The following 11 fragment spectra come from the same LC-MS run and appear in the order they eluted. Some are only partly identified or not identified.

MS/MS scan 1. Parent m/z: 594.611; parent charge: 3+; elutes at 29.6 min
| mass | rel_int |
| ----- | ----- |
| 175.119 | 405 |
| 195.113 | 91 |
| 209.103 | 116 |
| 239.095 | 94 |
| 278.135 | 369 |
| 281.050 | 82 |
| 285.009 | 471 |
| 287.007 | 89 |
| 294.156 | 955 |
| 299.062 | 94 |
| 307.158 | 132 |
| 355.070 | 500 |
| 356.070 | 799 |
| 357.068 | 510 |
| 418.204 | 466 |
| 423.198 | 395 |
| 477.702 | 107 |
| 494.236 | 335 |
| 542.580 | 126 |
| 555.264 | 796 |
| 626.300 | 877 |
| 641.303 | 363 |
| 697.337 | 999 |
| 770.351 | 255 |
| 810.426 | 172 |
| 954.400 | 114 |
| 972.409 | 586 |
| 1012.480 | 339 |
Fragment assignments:
175.119: y1 +R
418.204: y3 +QD
555.264: y4 +H
278.135: y4²⁺
626.300: y5 +A
697.337: y6 +A
810.426: y7 +L
1012.480: y9 +SD
542.580: y14³⁺
294.156: b2 +K[Formyl]H
423.198: b3 +E
494.236: b4 +A
641.303: b5 +F
770.351: b6 +E
972.409: b8 +SD
954.400: b8-H2O
477.702: b8-H2O²⁺
209.103: internal AH
Leading candidate: K[Formyl]HEAFESDLAAHQDR
Match confidence: medium, 80%
Not ruled out: [Formyl]-KHEAFESDLAAHQDR - very low, 10%
Positional isomers that this scan does not fully resolve.
Neutral mass: 1780.811 Da

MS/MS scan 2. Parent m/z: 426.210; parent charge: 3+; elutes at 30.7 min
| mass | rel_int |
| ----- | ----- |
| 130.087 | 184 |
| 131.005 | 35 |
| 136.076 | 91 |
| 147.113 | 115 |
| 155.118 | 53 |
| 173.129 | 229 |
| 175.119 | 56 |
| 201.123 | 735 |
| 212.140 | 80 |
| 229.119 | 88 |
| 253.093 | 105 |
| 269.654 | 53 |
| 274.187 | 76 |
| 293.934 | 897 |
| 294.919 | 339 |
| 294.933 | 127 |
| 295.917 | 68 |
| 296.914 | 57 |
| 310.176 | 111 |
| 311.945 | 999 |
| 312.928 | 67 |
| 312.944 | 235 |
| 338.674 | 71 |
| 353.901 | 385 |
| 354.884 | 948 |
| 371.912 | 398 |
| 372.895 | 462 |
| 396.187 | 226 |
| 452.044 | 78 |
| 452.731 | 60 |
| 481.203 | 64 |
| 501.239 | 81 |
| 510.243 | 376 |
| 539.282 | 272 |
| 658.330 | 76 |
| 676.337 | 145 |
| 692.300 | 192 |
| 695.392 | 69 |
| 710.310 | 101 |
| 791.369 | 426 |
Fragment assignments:
147.113: y1 +K
310.176: y2 +Y
539.282: y4 +TQ
676.337: y5 +H
338.674: y5²⁺
791.369: y6 +D
396.187: y6²⁺
452.731: y7²⁺ +I
510.243: y8²⁺ +D
130.087: y1-NH3
658.330: y5-H2O
501.239: y8-H2O²⁺
481.203: internal DIDH
136.076: imm(Y)
Leading candidate: GSIDIDHTQYK
Match confidence: high, 99%
Formula: C55H85N15O20 | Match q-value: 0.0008 | Neutral mass: 1275.608 Da | Order not shown by the fragments: G1-I3, T8-Q9

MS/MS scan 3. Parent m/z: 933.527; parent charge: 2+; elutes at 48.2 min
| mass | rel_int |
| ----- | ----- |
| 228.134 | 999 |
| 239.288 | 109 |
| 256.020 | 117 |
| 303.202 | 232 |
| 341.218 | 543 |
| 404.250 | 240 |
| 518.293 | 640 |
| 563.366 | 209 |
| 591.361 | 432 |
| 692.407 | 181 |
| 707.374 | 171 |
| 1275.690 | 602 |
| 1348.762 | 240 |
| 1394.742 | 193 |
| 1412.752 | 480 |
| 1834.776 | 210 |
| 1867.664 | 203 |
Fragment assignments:
303.202: y2 +K[Formyl]K
404.250: y3 +T
518.293: y4 +N
1275.690: y11
1412.752: y12 +H
228.134: b2 +VQ
341.218: b3 +L
591.361: b5 +LH
692.407: b6 +T
1348.762: b12
1394.742: y12-H2O
563.366: a5
Leading candidate: VQLLHTQNTSLINTK[Formyl]K
Match confidence: fairly high, 90%
Formula: C81H140N24O26 | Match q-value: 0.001 | Neutral mass: 1865.039 Da | Order not shown by the fragments: V1-Q2, Q7-I12, K15-K16

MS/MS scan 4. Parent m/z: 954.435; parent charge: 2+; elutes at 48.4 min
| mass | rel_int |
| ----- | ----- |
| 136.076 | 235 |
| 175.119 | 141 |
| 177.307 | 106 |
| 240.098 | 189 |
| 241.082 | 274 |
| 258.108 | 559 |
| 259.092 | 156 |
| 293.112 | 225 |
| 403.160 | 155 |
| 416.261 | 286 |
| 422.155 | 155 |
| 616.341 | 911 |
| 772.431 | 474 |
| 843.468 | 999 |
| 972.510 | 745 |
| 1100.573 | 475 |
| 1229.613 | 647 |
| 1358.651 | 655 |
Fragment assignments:
175.119: y1 +R
416.261: y3 +LQ
616.341: y5 +AE
772.431: y6 +K[Formyl]
843.468: y7 +A
972.510: y8 +E
1100.573: y9 +Q
1229.613: y10 +E
1358.651: y11 +E
258.108: b2 +EQ
240.098: b2-H2O
241.082: b2-NH3
403.160: b3-H2O
259.092: internal EE
293.112: internal YE
422.155: internal YEE
136.076: imm(Y)
Leading candidate: EQYEEEQEAK[Formyl]AELQR
Match confidence: fairly high, 90%
Formula: C79H122N22O33 | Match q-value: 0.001 | Neutral mass: 1906.855 Da | Order not shown by the fragments: E1-Q2, Y3-E4, A11-E12, L13-Q14

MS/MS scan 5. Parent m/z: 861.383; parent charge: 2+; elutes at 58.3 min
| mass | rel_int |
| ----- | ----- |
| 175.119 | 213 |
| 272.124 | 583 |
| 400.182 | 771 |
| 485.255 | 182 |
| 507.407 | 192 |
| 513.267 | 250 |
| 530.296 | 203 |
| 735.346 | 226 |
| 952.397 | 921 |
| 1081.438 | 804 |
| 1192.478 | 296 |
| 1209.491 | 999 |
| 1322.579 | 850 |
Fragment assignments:
175.119: y1 +R
485.255: y3 +YF
735.346: y5 +SY
952.397: y7 +GC[Carbamidomethyl]
1081.438: y8 +E
1209.491: y9 +Q
1322.579: y10 +L
272.124: b2 +[Carbamidomethyl]-VD
400.182: b3 +Q
513.267: b4 +L
1192.478: y9-NH3
Leading candidate: [Carbamidomethyl]-VDQLQEGC[Carbamidomethyl]SYYFR
Match confidence: medium, 75%
Neutral mass: 1720.751 Da

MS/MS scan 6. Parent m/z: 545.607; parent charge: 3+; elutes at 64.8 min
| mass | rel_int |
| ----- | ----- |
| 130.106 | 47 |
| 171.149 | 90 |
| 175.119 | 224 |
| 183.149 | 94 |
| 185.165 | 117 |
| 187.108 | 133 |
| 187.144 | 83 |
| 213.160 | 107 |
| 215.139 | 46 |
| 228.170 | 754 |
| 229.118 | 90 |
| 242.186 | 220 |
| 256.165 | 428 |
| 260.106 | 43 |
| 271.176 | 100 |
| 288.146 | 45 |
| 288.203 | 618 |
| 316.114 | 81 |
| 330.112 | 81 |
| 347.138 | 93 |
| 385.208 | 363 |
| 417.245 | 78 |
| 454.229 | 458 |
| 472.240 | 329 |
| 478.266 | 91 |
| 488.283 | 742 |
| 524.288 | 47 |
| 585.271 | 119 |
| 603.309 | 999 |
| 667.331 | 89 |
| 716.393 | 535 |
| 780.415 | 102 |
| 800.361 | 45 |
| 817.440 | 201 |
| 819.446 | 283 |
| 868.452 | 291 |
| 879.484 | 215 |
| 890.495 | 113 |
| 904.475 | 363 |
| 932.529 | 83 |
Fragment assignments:
175.119: y1 +R
288.203: y2 +I
417.245: y3 +E
488.283: y4 +A
603.309: y5 +D
716.393: y6 +L
817.440: y7 +T
904.475: y8 +S
256.165: b2 +[Carbamidomethyl]-VV
385.208: b3 +E
472.240: b4 +S
271.176: y2-NH3
454.229: b4-H2O
585.271: b5-H2O
800.361: b7-H2O
228.170: a2
187.144: internal TL-CO
215.139: internal TL
229.118: internal VE
260.106: internal MQ
316.114: internal DAE
347.138: internal SMQ
Leading candidate: [Carbamidomethyl]-VVESMQSTLDAEIR
Match confidence: medium, 75%
Neutral mass: 1633.799 Da

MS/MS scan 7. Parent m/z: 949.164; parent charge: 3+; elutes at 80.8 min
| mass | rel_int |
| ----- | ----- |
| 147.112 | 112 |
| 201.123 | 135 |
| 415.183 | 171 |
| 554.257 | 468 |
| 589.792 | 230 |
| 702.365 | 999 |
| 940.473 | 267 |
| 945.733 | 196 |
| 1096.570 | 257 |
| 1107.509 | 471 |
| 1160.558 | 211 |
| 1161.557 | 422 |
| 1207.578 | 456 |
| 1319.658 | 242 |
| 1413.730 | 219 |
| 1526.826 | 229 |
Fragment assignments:
147.112: y1 +K
702.365: y6
940.473: y8 +TH
1096.570: y9 +K[Formyl]
1413.730: y12 +GLF
1526.826: y13 +I
415.183: b4
1107.509: b11
554.257: b11²⁺
1319.658: b13 +VL
201.123: a2
Leading candidate: VEADLAGHGQEVLIGLFK[Formyl]THPETLDK
Match confidence: low, 40%
Neutral mass: 2844.470 Da

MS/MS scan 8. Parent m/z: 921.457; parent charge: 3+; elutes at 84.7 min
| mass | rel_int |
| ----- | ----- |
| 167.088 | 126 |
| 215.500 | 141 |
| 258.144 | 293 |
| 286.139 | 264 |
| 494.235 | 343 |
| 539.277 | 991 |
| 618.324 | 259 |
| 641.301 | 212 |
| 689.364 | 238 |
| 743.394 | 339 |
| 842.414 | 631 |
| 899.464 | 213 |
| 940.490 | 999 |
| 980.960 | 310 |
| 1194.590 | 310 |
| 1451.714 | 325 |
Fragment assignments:
618.324: y5
689.364: y6 +A
1194.590: y10
1451.714: y13 +GTV
286.139: b2 +[Carbamidomethyl]-VE
494.235: b4 +AH
641.301: b5 +F
940.490: b8 +SLV
539.277: b9²⁺ +H
842.414: b15²⁺
980.960: b17²⁺ +YN
899.464: y8-NH3
258.144: a2
Leading candidate: [Carbamidomethyl]-VEAHFSLVHYAGTVDYNIAGWLDK
Match confidence: very low, 35%
Neutral mass: 2761.349 Da

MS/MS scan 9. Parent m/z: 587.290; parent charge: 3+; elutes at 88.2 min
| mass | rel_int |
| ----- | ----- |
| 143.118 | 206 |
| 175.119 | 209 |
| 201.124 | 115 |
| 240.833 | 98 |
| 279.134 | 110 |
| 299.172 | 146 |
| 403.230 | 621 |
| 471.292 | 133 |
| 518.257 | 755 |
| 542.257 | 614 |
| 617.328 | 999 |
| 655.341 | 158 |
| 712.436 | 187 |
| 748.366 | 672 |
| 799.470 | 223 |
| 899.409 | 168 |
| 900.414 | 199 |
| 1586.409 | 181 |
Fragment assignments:
175.119: y1 +R
403.230: y3 +VE
518.257: y4 +D
617.328: y5 +V
748.366: y6 +M
299.172: b2 +[Carbamidomethyl]-LQ
542.257: b4 +NE
655.341: b5 +I
899.409: b7 +ED
143.118: a1
Leading candidate: [Carbamidomethyl]-LQNEIEDLMVDVER
Match confidence: medium, 75%
Neutral mass: 1758.848 Da

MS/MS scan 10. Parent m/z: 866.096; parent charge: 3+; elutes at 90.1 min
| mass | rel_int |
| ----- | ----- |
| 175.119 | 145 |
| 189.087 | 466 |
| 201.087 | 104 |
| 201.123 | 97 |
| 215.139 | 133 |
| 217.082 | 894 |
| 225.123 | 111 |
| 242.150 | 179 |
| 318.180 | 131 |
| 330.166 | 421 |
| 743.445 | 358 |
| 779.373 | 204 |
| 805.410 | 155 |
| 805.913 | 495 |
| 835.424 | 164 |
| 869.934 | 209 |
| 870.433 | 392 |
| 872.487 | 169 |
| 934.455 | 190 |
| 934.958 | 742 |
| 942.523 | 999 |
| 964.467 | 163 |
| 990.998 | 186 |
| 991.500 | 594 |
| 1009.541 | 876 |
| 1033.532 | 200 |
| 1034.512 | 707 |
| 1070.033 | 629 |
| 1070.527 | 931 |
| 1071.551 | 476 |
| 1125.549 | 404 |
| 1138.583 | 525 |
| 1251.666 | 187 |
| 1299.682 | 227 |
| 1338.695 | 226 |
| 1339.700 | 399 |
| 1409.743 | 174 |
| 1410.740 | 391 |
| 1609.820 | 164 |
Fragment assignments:
175.119: y1 +R
743.445: y6
872.487: y7 +E
1009.541: y8 +H
1138.583: y9 +E
1251.666: y10 +L
1338.695: y11 +S
1409.743: y12 +A
1609.820: y14 +AE
805.410: y14²⁺
869.934: y15²⁺ +E
934.455: y16²⁺ +E
990.998: y17²⁺ +L
1034.512: y18²⁺ +S
1070.033: y19²⁺ +A
217.082: b2 +SE
330.166: b3 +L
1125.549: y20-NH3²⁺
189.087: a2
201.087: internal EA
201.123: internal SL
242.150: internal LQ
870.433: y15²⁺ 13C
1070.527: y19²⁺ 13C
Leading candidate: SELQASLEEAEASLEHEEGK[Formyl]ILR
Match confidence: medium, 80%
Neutral mass: 2595.266 Da

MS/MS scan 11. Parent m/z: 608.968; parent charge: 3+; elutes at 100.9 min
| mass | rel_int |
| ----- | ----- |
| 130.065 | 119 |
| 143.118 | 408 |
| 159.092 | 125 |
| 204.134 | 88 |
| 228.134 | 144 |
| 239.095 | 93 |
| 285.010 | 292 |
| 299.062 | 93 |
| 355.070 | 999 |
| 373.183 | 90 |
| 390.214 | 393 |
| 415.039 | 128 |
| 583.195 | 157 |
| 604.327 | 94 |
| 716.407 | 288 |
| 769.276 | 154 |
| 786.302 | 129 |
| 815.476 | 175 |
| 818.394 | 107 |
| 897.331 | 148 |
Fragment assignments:
204.134: y2 +GK
390.214: y3 +W
716.407: y6 +LNV
815.476: y7 +V
583.195: b6
769.276: b7 +W
897.331: b8 +Q
373.183: y3-NH3
143.118: a2
228.134: internal LN
159.092: imm(W)
Leading candidate: GLSDGEWQLVLNVWGK with an aluminium ion in place of three protons (+23.958 Da) (unlocalised)
Match confidence: low, 40%
Neutral mass: 1823.882 Da

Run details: The sample was taken from Mus musculus. Conditions of this sample: material: soleus muscle fiber sarcoplasm, laser-microdissected; extract: tryptic digest. Proteins were digested with trypsin. Measured on Q Exactive.